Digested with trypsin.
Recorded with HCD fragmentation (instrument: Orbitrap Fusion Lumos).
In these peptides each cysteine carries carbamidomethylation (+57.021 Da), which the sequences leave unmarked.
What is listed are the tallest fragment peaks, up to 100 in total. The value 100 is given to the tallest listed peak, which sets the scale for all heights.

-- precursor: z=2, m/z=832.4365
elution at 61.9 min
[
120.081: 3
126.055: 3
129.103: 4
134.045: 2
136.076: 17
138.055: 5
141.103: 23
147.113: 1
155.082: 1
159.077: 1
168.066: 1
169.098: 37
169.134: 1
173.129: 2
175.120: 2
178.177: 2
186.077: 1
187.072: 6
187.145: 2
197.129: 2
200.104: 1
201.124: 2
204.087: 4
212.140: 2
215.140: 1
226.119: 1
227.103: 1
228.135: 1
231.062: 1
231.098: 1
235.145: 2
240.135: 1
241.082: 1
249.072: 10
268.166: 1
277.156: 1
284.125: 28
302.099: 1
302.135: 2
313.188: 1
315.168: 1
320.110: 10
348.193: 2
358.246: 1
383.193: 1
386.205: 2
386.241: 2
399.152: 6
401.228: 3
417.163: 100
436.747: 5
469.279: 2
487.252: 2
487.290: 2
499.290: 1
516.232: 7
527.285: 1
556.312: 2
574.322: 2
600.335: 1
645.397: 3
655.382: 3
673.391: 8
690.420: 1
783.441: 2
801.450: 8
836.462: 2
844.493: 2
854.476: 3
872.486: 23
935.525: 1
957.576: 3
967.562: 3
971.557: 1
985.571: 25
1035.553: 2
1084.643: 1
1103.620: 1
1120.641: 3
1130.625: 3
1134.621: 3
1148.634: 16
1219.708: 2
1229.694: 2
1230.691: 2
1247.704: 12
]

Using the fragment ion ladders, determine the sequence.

Precursor neutral mass is 1662.858 Da (m/z 832.4365, charge state 2+).

y ladder (C-terminus first), start = water + proton (19.018):
y1 134.045: +115.027 = D
y2 249.072: +115.027 = D
y3 320.110: +71.038 = A
y4 417.163: +97.053 = P
y5 516.232: +99.069 = V
How far from the last y ion to MH+? 1147.63 = a stretch that the mass alone does not identify

Start at 1.007 (a proton) and follow the b series from the N-terminus:
b 386.241: +385.234 = a stretch that the mass alone does not identify
b 487.290: +101.049 = T
b 574.322: +87.032 = S
b 673.391: +99.069 = V
b 801.450: +128.059 = Q
b 872.486: +71.036 = A
b 985.571: +113.085 = L/I
b 1148.634: +163.063 = Y
b 1247.704: +99.070 = V

The steps fix <gap 385.234>TSVQALYVPADD, where a mass stands for residues that they leave open. L = Leu or Ile.

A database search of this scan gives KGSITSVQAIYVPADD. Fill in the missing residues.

385.234 = KGSI (calculated 385.233)
The whole peptide comes to 1662.846 Da, against 1662.858 measured.

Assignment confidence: firm
Interpreted peaks: 134.05 y1; 136.08 immonium Y; 159.08 internal-AD-28; 169.10 b2-17; 169.13 internal-VP-28; 173.13 internal-SI-28; 187.07 internal-AD; 187.15 internal-IT-28; 197.13 internal-VP; 200.10 internal-QA; 201.12 internal-SI; 215.14 internal-IT; 228.14 internal-VQ; 231.06 y2-18; 249.07 y2; 268.17 internal-VPA; 277.16 internal-IY; 284.13 internal-PAD; 302.10 y3-18; 313.19 internal-QAI; 315.17 internal-SVQ; 320.11 y3; 348.19 internal-AIY; 358.25 a4; 383.19 internal-VPAD; 386.21 internal-SVQA; 386.24 b4; 399.15 y4-18; 401.23 b8^2; 417.16 y4; 436.75 b9^2; 469.28 b5-18; 487.29 b5; 516.23 y5; 556.31 b6-18; 574.32 b6; 645.40 a7; 655.38 b7-18; 673.39 b7; 783.44 b8-18; 801.45 b8; 844.49 a9; 854.48 b9-18; 872.49 b9; 957.58 a10; 967.56 b10-18; 985.57 b10; 1120.64 a11; 1130.63 b11-18; 1148.63 b11; 1219.71 a12; 1229.69 b12-18; 1230.69 b12-18 iso1; 1247.70 b12